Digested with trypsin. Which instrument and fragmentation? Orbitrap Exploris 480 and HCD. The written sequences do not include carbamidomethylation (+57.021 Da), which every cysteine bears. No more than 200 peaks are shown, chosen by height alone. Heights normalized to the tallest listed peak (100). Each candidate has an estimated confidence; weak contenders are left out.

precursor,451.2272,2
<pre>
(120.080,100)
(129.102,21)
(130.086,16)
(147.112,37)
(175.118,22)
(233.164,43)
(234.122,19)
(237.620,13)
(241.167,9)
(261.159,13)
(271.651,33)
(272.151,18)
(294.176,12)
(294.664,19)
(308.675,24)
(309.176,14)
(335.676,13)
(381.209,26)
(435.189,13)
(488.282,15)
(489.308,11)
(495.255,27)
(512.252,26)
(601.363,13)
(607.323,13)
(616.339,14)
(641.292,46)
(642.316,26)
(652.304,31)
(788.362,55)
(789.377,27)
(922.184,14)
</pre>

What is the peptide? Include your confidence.
1) LFEMSFK (confidence 0.99)

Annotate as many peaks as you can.
120.080 = imm F, 129.102 = y1-H2O, 130.086 = y1-NH3, 147.112 = y1, 233.164 = a2, 261.159 = b2, 294.176 = y2, 381.209 = y3, 512.252 = y4, 641.292 = y5, 788.362 = y6

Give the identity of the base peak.
m/z 120.080 = imm F; the immonium ion of phenylalanine.

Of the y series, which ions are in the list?
y1, y2, y3, y4, y5 and y6.

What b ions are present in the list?
b2.